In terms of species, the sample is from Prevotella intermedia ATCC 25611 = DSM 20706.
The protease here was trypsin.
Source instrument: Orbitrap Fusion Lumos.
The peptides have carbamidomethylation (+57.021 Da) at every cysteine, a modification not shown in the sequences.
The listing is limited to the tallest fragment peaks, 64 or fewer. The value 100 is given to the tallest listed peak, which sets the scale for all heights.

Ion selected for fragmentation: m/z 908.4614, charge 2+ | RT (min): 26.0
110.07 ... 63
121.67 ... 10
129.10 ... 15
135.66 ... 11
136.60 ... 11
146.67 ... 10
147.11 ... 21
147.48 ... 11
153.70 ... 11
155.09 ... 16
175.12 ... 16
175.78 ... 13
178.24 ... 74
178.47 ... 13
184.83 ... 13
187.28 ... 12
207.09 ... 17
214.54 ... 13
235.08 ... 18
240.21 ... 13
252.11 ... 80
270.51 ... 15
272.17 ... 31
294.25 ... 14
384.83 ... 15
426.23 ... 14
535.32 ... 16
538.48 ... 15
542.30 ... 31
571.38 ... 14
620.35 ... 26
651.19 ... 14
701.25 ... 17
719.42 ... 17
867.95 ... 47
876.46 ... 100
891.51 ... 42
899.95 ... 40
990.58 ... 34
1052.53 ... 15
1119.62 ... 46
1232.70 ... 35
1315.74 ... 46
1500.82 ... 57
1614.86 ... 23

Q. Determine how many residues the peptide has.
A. Peptide length = 16 residues.

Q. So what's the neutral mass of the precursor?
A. 1814.908 Da, which is the difference m/z − 1.00728 multiplied by 2.

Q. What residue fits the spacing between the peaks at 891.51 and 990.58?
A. The residue matching the gap of 99.07 is valine (V), residue mass 99.07.

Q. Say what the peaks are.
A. 876.46 (precursor-CH4SO++), 252.11 (b2+), 110.07 (immonium H), 1500.82 (y14-CH4SO+), 1119.62 (y10+), 1315.74 (y12-CH4SO+), 891.51 (y8+), 899.95 (precursor-NH3++), 1232.70 (y11+), 990.58 (y9+), 272.17 (y2+), 620.35 (y5+), 1614.86 (y15-CH4SO+), 235.08 (b2-NH3+), 719.42 (y6+), 175.12 (y1+)

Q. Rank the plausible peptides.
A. HNGQM(+15.99)LEVTAVGYKPR, probability 99%

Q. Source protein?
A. Carboxypeptidase-like regulatory domain-containing protein (PIOMA14_II_0683, A0A0S3UP14), residues 75 to 90; it is shared, with other genes numbering 13.